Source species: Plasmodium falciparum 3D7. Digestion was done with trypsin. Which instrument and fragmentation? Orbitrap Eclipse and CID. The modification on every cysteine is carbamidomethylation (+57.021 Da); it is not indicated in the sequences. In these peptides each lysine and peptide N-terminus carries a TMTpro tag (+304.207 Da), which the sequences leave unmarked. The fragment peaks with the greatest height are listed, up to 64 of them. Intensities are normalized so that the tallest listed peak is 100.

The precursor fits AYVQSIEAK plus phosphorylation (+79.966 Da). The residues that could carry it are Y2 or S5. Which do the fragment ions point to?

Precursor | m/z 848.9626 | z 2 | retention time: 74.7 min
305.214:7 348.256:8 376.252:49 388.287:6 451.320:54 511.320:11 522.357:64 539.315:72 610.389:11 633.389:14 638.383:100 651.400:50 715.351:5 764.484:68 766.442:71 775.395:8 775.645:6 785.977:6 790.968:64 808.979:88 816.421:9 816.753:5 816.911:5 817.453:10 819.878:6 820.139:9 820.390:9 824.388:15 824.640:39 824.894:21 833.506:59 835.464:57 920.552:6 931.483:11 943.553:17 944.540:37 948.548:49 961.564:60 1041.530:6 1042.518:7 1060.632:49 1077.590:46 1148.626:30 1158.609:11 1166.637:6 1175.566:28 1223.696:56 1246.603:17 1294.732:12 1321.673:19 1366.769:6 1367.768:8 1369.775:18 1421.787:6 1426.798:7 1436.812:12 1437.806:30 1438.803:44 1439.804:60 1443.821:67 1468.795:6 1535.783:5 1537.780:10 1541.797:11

The site turns out to be S5: AYVQS(+79.97)IEAK. It is S5, and not Y2, that fits b2 at 539.315, b3 at 638.383 and b4 at 766.442.

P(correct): 99%
Fragment annotation: 305.21 (cleaved tag); 348.26 (a1); 376.25 (b1); 451.32 (y1); 511.32 (a2); 522.36 (y2); 539.32 (b2); 610.39 (a3); 633.39 (y3-H2O); 638.38 (b3); 651.40 (y3); 764.48 (y4); 766.44 (b4); 833.51 (y5-H3PO4); 835.46 (b5-H3PO4); 931.48 (y5); 948.55 (b6-H3PO4); 961.56 (y6-H3PO4); 1041.53 (y6-H2O); 1042.52 (y6-NH3); 1060.63 (y7-H3PO4); 1077.59 (b7-H3PO4); 1148.63 (b8-H3PO4); 1158.61 (y7); 1175.57 (b7); 1223.70 (y8-H3PO4); 1246.60 (b8); 1321.67 (y8)